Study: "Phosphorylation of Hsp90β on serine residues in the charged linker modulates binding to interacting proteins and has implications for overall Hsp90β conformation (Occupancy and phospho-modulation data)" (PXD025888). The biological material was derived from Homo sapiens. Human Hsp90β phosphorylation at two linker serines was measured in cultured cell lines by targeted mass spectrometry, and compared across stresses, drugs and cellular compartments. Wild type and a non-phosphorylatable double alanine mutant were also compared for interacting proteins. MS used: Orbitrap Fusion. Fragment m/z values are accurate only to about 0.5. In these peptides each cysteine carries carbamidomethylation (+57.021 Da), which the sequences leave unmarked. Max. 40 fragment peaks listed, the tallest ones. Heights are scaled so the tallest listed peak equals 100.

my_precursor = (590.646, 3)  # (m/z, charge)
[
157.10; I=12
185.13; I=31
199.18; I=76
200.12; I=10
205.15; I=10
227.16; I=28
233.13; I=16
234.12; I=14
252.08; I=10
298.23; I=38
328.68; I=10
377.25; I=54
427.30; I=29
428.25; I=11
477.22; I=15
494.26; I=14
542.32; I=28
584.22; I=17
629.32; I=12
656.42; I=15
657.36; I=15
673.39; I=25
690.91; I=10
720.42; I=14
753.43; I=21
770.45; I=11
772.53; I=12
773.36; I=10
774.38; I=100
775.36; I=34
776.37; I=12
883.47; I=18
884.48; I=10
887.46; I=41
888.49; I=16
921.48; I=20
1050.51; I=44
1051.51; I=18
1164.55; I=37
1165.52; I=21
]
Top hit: ILAGDK[+8.0142]NYITMDELR[+10.0083]
Chance of being right: 99%
Mods: a heavy SILAC label on K6 and a heavy SILAC label on R15 | Formula: C64[13C]12H126N14[15N]6O25S | Calculated monoisotopic mass: 1768.9148 Da | Cleavages seen: 9 of 14 | Protein match: Alpha-actinin-1 (ACTN1, P12814) | Protein positions: 835-849 | Protein's organism: Homo sapiens | Observed mass: 1768.916 Da | Order not shown by the fragments: A3-K6, E13-L14
Assignments: y1 = 185.13, a2 = 199.18, b2 = 227.16, y2 or b3 = 298.23, y3 = 427.30, y3 isotope = 428.25, y4 = 542.32, y5 = 673.39, b7 = 720.42, y13^2 = 772.53, y6 = 774.38, y6 isotope = 775.36, b8 = 883.47, b8 isotope = 884.48, y7 = 887.46, y7 isotope = 888.49, y8 = 1050.51, y8 isotope = 1051.51, y9 = 1164.55, y9 isotope = 1165.52